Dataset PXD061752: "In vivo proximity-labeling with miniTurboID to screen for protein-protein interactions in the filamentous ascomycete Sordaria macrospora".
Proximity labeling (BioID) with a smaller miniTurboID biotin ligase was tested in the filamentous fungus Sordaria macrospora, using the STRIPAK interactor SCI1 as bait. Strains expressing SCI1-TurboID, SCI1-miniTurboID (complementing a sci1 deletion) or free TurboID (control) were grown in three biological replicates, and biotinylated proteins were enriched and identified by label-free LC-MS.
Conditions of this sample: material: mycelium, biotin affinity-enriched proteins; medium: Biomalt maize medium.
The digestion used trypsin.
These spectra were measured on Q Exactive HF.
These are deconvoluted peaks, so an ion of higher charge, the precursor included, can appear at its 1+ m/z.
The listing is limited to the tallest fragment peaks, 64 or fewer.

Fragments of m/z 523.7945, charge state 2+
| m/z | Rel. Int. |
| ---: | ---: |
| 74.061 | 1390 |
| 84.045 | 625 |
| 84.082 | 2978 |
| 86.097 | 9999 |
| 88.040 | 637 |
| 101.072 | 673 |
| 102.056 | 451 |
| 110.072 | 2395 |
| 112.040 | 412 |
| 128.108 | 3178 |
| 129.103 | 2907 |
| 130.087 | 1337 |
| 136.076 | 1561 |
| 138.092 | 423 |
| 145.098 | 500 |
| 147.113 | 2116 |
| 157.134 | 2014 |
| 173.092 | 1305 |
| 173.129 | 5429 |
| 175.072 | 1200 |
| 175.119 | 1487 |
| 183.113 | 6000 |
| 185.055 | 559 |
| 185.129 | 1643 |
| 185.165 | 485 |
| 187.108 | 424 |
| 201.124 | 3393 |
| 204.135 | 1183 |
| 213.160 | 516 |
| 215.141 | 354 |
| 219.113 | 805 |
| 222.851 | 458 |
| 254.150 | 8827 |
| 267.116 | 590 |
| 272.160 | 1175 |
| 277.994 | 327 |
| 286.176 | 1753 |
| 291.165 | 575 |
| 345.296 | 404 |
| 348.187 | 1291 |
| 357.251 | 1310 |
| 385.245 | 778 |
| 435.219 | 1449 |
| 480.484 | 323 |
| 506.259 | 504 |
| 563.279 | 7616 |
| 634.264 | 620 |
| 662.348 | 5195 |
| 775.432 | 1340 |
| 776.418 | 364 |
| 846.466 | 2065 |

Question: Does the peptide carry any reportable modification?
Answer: No, none to report.

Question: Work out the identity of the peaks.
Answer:
| m/z | ion |
|---|---|
| 147.113 | y1 |
| 204.135 | y2 |
| 291.165 | y3 |
| 348.187 | y4 |
| 435.219 | y5 |
| 506.259 | y6 |
| 563.279 | y7 |
| 662.348 | y8 |
| 775.432 | y9 |
| 846.466 | y10 |
| 201.124 | b2 |
| 272.160 | b3 |
| 385.245 | b4 |
| 129.103 | y1-H2O |
| 130.087 | y1-NH3 |
| 187.108 | y2-NH3 |
| 183.113 | b2-H2O |
| 254.150 | b3-H2O |
| 173.129 | a2 |
| 357.251 | a4 |
| 145.098 | internal-TA-CO |
| 157.134 | internal-AL-CO |
| 173.092 | internal-TA |
| 185.129 | internal-AL |
| 185.165 | internal-LV-CO |
| 213.160 | internal-LV |
| 286.176 | internal-TAL |
| 74.061 | immonium T |
| 84.082 | immonium K-NH3 |
| 86.097 | immonium L/I |

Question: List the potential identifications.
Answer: VTALVGASGSGK [confident, 99%]

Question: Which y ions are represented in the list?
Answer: y1, y2, y3, y4, y5, y6, y7, y8, y9 and y10.